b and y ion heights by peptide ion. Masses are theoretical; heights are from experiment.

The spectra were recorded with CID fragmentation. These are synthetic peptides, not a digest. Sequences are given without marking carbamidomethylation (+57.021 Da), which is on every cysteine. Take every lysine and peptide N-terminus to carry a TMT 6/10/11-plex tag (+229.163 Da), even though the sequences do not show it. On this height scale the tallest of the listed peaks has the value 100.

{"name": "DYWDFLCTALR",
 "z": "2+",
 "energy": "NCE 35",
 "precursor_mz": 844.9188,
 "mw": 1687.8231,
 "mz_values": [345.1971, 359.2401, 460.2878, 508.2605, 620.3185, 694.3398, 733.4025, 809.3668, 880.4709, 956.4351, 995.4979, 1069.5192, 1181.5771, 1229.5498, 1330.5975, 1344.6405, 1401.6346, 1514.7188],
 "intensity_values": [18, 1, 2, 13, 7, 9, 6, 100, 97, 27, 18, 18, 17, 6, 3, 22, 5, 6],
 "ann": ["b1", "y3", "y4", "b2", "y5", "b3", "y6", "b4", "y7", "b5", "y8", "b6", "y9", "b7", "b8", "y10", "b9", "b10"]}

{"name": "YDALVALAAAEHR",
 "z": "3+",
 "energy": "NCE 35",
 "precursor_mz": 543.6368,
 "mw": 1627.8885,
 "mz_values": [156.5926, 175.1190, 256.6324, 292.1510, 312.1779, 327.6695, 384.2116, 393.2336, 419.7301, 441.2205, 469.2643, 508.2605, 512.2576, 525.8063, 561.3250, 579.2976, 583.2947, 618.8384, 654.3318, 692.3817, 727.8957, 767.4158, 791.4501, 838.4530, 862.4872, 937.5214, 975.5712, 1046.6084, 1317.7252],
 "intensity_values": [2, 20, 4, 9, 17, 12, 18, 2, 16, 26, 7, 12, 89, 45, 2, 7, 88, 3, 87, 12, 27, 27, 37, 12, 100, 1, 7, 2, 1],
 "ann": ["y2++", "y1", "y4++", "y5++", "y2", "y6++", "y7++", "b1", "y8++", "y3", "y9++", "b2", "y4", "y10++", "y11++", "b3", "y5", "y12++", "y6", "b4", "b12++", "y7", "b5", "y8", "b6", "y9", "b7", "b8", "b11"]}

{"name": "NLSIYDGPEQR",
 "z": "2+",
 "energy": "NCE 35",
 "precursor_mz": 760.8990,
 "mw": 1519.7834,
 "mz_values": [303.1775, 344.2131, 457.2972, 529.2729, 544.3292, 586.2944, 657.4133, 701.3213, 820.4766, 864.3846, 935.5035, 977.4687, 992.5250, 1064.5007, 1177.5848, 1218.6204, 1346.6790],
 "intensity_values": [7, 4, 5, 2, 6, 100, 7, 2, 4, 4, 86, 1, 3, 5, 3, 7, 2],
 "ann": ["y2", "b1", "b2", "y4", "b3", "y5", "b4", "y6", "b5", "y7", "b6", "y8", "b7", "y9", "y10", "b9", "b10"]}

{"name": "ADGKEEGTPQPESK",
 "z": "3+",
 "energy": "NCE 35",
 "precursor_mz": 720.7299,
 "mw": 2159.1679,
 "mz_values": [301.2073, 345.2052, 376.2757, 415.7604, 416.2343, 457.7609, 463.3078, 473.2557, 480.2817, 508.2847, 536.7955, 544.8030, 573.3138, 592.3503, 601.3167, 623.8376, 672.3640, 689.4031, 736.3933, 817.4617, 849.4410, 872.9777, 892.9570, 914.5145, 930.4912, 1015.5621, 1072.5836, 1088.5988, 1145.6202, 1201.6262, 1246.6680, 1471.7793],
 "intensity_values": [6, 6, 8, 4, 31, 7, 21, 1, 11, 2, 2, 24, 21, 8, 11, 45, 17, 100, 38, 5, 12, 49, 5, 36, 5, 2, 12, 3, 3, 1, 16, 3],
 "ann": ["b1", "y4++", "y1", "b4++", "b2", "y6++", "y2", "b3", "b5++", "y7++", "y8++", "b6++", "b7++", "y3", "y9++", "b8++", "b9++", "y4", "b10++", "y5", "b12++", "y12++", "b13++", "y6", "y13++", "y7", "y8", "b6", "b7", "y9", "b8", "b10"]}

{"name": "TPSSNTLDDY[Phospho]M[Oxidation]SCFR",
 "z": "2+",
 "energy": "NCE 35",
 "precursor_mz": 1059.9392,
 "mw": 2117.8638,
 "mz_values": [322.1874, 331.2179, 428.2707, 482.2180, 515.3027, 537.6747, 569.2501, 595.1881, 602.3347, 651.7302, 716.3776, 802.7915, 817.4253, 846.3075, 894.8339, 930.5094, 959.3151, 1045.5364, 1074.3420, 1160.5632, 1189.3690, 1302.4530, 1403.5929, 1517.5437, 1550.6283, 1604.5757, 1691.6077, 1788.6605, 1797.6910, 1944.7594],
 "intensity_values": [4, 26, 2, 6, 5, 2, 10, 2, 8, 8, 23, 7, 14, 4, 65, 35, 81, 86, 56, 100, 35, 12, 20, 5, 7, 7, 10, 48, 1, 6],
 "ann": ["y2", "b1", "b2", "y3", "b3", "y7++", "y4", "y8++", "b4", "y9++", "b5", "y12++", "b6", "y13++", "y14++", "b7", "y6", "b8", "y7", "b9", "y8", "y9", "b10", "y11", "b11", "y12", "y13", "y14", "b13", "b14"]}

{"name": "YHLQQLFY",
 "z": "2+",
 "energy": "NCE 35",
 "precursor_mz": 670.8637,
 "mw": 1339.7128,
 "mz_values": [329.1496, 386.2212, 442.2336, 450.2505, 506.7925, 530.2924, 570.2922, 580.3267, 643.3765, 771.4351, 899.4937, 1012.5778],
 "intensity_values": [3, 3, 2, 52, 100, 4, 2, 54, 8, 9, 6, 7],
 "ann": ["y2", "b4++", "y3", "b5++", "b6++", "b2", "y4", "b7++", "b3", "b4", "b5", "b6"]}

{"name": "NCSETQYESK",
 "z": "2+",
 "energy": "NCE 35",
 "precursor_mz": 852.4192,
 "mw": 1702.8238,
 "mz_values": [344.2131, 376.2757, 463.3078, 504.2438, 591.2758, 592.3503, 600.8009, 680.8162, 720.3184, 755.4137, 821.3661, 883.4723, 949.4247, 984.5200, 1112.4880, 1113.5625, 1200.5946, 1241.5306, 1328.5626, 1360.6252],
 "intensity_values": [18, 38, 100, 22, 20, 56, 11, 18, 71, 64, 71, 27, 53, 89, 33, 24, 44, 82, 31, 20],
 "ann": ["b1", "y1", "y2", "b2", "b3", "y3", "y8++", "y9++", "b4", "y4", "b5", "y5", "b6", "y6", "b7", "y7", "y8", "b8", "b9", "y9"]}

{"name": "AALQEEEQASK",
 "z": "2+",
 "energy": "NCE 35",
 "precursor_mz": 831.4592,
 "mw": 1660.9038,
 "mz_values": [301.2073, 372.2444, 376.2757, 460.7480, 463.3078, 485.3285, 534.3448, 589.2985, 613.3871, 645.8406, 662.4034, 681.3591, 742.4297, 791.4460, 871.4723, 920.4886, 1000.5148, 1049.5312, 1128.5735, 1177.5898, 1199.6106, 1286.6426, 1290.6738, 1361.7109],
 "intensity_values": [56, 90, 60, 4, 94, 90, 100, 4, 80, 28, 78, 12, 90, 90, 66, 66, 80, 60, 78, 82, 64, 40, 62, 56],
 "ann": ["b1", "b2", "y1", "y6++", "y2", "b3", "y3", "y8++", "b4", "y9++", "y4", "y10++", "b5", "y5", "b6", "y6", "b7", "y7", "b8", "y8", "b9", "b10", "y9", "y10"]}

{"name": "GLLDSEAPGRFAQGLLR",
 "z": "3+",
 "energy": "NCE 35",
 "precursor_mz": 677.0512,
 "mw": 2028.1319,
 "mz_values": [287.1917, 400.2757, 458.3085, 513.3598, 557.8276, 586.3671, 593.3462, 613.3406, 628.3867, 657.4042, 701.3835, 715.4188, 722.3933, 758.8970, 786.4226, 804.4727, 814.9333, 844.4614, 871.4753, 871.9810, 915.4985, 928.0174],
 "intensity_values": [1, 3, 2, 4, 4, 1, 100, 5, 47, 4, 61, 4, 1, 3, 4, 6, 12, 28, 11, 9, 7, 9],
 "ann": ["b1", "b2", "y4", "b3", "y10++", "y5", "y11++", "b10++", "b4", "y6", "y13++", "b5", "b12++", "y14++", "b13++", "y7", "b14++", "b6", "b15++", "y16++", "b7", "b16++"]}

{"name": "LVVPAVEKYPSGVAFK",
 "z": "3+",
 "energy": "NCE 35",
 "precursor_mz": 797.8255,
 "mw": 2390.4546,
 "mz_values": [343.2543, 376.2757, 442.3227, 467.7816, 523.3442, 541.3911, 549.3133, 594.3813, 647.9286, 693.4497, 709.4810, 727.9422, 729.4603, 750.4711, 777.9866, 808.5494, 821.5026, 837.5032, 841.9977, 850.0134, 877.5163, 899.5476, 926.0427, 934.5559, 937.5920, 975.5768, 1008.6003, 1025.1111, 1097.6193, 1294.8499, 1454.8772, 1457.9132, 1583.9198, 1851.0780],
 "intensity_values": [31, 11, 60, 2, 14, 71, 2, 20, 33, 5, 7, 48, 65, 11, 4, 6, 4, 7, 6, 9, 6, 9, 100, 90, 12, 58, 7, 56, 20, 2, 2, 3, 2, 3],
 "ann": ["b1", "y1", "b2", "y7++", "y2", "b3", "y8++", "y3", "b8++", "y4", "b5", "y9++", "b9++", "y5", "b10++", "b6", "b11++", "y6", "y11++", "b12++", "y12++", "b13++", "y13++", "y7", "b7", "y14++", "b15++", "y15++", "y8", "b8", "y9", "b9", "y10", "y13"]}

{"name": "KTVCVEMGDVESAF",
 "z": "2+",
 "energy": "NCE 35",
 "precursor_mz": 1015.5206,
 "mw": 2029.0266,
 "mz_values": [587.4281, 653.8668, 682.3776, 688.4758, 739.8910, 787.5442, 789.4252, 853.9465, 855.3553, 897.4625, 932.9811, 947.5748, 984.3979, 1046.6433, 1175.6858, 1306.7263, 1363.7478, 1478.7748, 1577.8431, 1706.8857],
 "intensity_values": [5, 10, 4, 4, 100, 5, 39, 83, 3, 42, 34, 4, 11, 7, 11, 7, 3, 4, 3, 1],
 "ann": ["b1", "b7++", "b8++", "b2", "b9++", "b3", "b10++", "b11++", "y8", "b12++", "b13++", "b4", "y9", "b5", "b6", "b7", "b8", "b9", "b10", "b11"]}

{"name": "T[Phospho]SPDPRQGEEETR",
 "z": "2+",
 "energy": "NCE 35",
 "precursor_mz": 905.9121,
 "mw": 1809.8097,
 "mz_values": [411.1842, 498.2162, 534.2518, 551.2678, 595.2690, 700.8237, 710.2960, 848.3745, 1101.5283, 1313.6080, 1400.6400, 1535.6576],
 "intensity_values": [2, 2, 1, 4, 1, 1, 73, 26, 100, 2, 2, 1],
 "ann": ["b1", "b2", "y4", "y9++", "b3", "y12++", "b4", "y7", "y9", "y11", "y12", "b11"]}

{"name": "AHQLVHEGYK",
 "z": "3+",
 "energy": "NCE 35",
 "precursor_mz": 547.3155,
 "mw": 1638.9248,
 "mz_values": [219.6367, 270.1732, 283.6660, 301.2073, 340.2081, 376.2757, 389.7423, 431.7346, 438.2662, 458.2717, 481.2689, 522.7930, 537.8109, 539.3391, 551.3038, 566.3248, 596.3605, 601.8402, 632.8354, 670.3696, 679.4089, 725.4031, 778.4773, 862.4620, 915.5362, 961.5305],
 "intensity_values": [2, 2, 29, 3, 35, 27, 21, 94, 14, 67, 13, 98, 20, 24, 3, 16, 100, 3, 9, 3, 31, 73, 82, 29, 2, 3],
 "ann": ["b2++", "y2++", "b3++", "b1", "b4++", "y1", "b5++", "y5++", "b2", "b6++", "y6++", "b7++", "y7++", "y2", "b8++", "b3", "y3", "y8++", "b9++", "y9++", "b4", "y4", "b5", "y5", "b6", "y6"]}